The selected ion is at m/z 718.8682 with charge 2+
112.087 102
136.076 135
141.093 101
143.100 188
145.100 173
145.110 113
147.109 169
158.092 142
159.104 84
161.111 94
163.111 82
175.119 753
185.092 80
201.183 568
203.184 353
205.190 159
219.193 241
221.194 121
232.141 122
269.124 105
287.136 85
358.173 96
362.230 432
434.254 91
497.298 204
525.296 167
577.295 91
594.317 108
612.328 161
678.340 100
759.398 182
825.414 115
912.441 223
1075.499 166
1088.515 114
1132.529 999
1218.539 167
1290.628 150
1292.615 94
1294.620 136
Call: [+304.2054]-GYSFTTTAER
Assignment confidence: very strong, 99%
Explained intensity: 42%; Cleavages seen: 6 of 9; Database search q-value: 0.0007; Observed mass: 1435.722 Da; Order taken from the database: T6-E9
Labelled peaks:
112.087 → imm R-NH3
136.076 → imm Y
158.092 → y1-NH3+
175.119 → y1+
287.136 → y2-NH3+
358.173 → y3-NH3+
362.230 → b1+
497.298 → a2+
525.296 → b2+
577.295 → y5+
594.317 → b3-H2O+
612.328 → b3+
678.340 → y6+
759.398 → b4+
825.414 → y7+
912.441 → y8+
1075.499 → y9+

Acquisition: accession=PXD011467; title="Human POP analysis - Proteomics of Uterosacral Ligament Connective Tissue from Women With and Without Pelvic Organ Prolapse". The biological material was derived from Homo sapiens. Conditions of this sample: material: uterosacral ligament connective tissue. Protease: trypsin. Instrument: Q Exactive.